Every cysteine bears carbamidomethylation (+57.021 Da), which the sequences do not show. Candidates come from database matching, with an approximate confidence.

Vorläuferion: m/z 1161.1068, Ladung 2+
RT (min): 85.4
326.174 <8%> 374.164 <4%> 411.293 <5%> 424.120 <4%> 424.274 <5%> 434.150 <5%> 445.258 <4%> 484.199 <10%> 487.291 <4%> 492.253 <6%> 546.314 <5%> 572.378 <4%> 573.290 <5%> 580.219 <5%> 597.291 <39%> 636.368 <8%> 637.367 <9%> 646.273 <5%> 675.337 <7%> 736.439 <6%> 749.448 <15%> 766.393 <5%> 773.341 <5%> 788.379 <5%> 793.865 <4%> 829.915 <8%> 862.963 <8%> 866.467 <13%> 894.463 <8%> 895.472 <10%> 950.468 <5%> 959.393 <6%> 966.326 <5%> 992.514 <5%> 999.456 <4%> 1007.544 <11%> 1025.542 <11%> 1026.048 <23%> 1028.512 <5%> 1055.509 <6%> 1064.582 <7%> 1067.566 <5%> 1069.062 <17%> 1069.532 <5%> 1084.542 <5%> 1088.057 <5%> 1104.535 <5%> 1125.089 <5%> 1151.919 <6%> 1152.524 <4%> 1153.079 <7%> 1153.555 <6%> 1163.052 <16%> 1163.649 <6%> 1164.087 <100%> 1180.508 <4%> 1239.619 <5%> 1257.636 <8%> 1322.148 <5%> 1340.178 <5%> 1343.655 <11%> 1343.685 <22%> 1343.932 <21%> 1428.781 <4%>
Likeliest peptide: SPSPDLPSIISYSNNIGGVYLK, probable, 90%
Monoisotopic mass: 2320.1951 Da
Backbone bonds with an ion: 9 of 21
Residues the ladder does not order: S1-P2, P4-D5, P7-I9, S11-Y12, S13-N15, G17-K22
Ion assignments: 597.29 -> b6, 1026.05 -> y19++ M+1, 1069.06 -> y20++, 749.45 -> y7, 1025.54 -> y19++, 1007.54 -> b10, 484.20 -> b5, 1257.64 -> b12, 894.46 -> b9, 636.37 -> y6, 862.96 -> y16++, 1064.58 -> y10, 1239.62 -> b12-H2O

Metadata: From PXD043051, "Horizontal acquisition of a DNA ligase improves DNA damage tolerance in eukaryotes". organism=Adineta vaga. Sample details: material: whole animal soluble protein extract. Digested with trypsin. MS used: timsTOF Pro.